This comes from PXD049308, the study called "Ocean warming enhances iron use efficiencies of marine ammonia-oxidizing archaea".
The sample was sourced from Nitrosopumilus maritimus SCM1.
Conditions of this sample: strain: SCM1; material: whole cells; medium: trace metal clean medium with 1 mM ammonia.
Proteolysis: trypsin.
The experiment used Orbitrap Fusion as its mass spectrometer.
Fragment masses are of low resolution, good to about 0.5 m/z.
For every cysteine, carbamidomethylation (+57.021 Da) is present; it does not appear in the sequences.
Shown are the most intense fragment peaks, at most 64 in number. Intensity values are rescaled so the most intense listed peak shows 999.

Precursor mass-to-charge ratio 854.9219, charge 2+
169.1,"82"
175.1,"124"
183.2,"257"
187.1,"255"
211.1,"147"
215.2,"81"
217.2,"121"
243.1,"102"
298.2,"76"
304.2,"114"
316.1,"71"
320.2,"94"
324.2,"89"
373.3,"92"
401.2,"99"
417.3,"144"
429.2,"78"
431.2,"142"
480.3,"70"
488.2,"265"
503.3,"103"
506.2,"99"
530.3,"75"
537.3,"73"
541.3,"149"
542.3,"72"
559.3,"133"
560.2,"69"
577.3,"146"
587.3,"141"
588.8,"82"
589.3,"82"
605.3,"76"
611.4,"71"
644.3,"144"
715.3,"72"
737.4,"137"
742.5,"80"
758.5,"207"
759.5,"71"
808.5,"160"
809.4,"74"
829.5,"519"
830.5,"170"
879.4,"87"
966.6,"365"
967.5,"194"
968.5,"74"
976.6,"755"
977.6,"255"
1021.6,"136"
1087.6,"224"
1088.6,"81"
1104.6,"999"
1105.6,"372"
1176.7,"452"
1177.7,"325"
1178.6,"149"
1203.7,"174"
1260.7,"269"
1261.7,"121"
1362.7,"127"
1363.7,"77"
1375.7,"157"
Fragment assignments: 175.1 is y1+ +R, 304.2 is y2+ +E, 417.3 is y3+ +L, 530.3 is y4+ +I, 644.3 is y5+ +N, 758.5 is y6+ +N, 829.5 is y7+ +A, 976.6 is y8+ +F, 1104.6 is y9+ +Q, 1203.7 is y10+ +V, 1260.7 is y11+ +G, 1375.7 is y12+ +D, 187.1 is b2+ +EG, 506.2 is b5+ +FDG, 605.3 is b6+ +V, 1087.6 is y9-NH3+, 169.1 is b2-H2O+, 316.1 is b3-H2O+, 431.2 is b4-H2O+, 488.2 is b5-H2O+, 587.3 is b6-H2O+, 715.3 is b7-H2O+, 577.3 is a6+, 759.5 is y6+ M+1, 830.5 is y7+ M+1, 977.6 is y8+ M+1, 1088.6 is y9-NH3+ M+1, 1105.6 is y9+ M+1, 1261.7 is y11+ M+1
Suggested sequence: EGFDGVQFANNILER
Conf.: 0.99
Alternative assignments: none
Chemical formula: C75H113N21O25 | Calculated mass: 1707.8216 Da | Precursor mass error: +4.4 ppm | Share of listed intensity explained: 58% | Bonds covered: 13 of 14 | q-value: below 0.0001 | Protein: Aminotransferase (Nmar_0546, A9A229) | Taxon: Nitrosopumilus maritimus | Observed mass: 1707.829 Da | Residues whose order the peaks leave open: E1-G2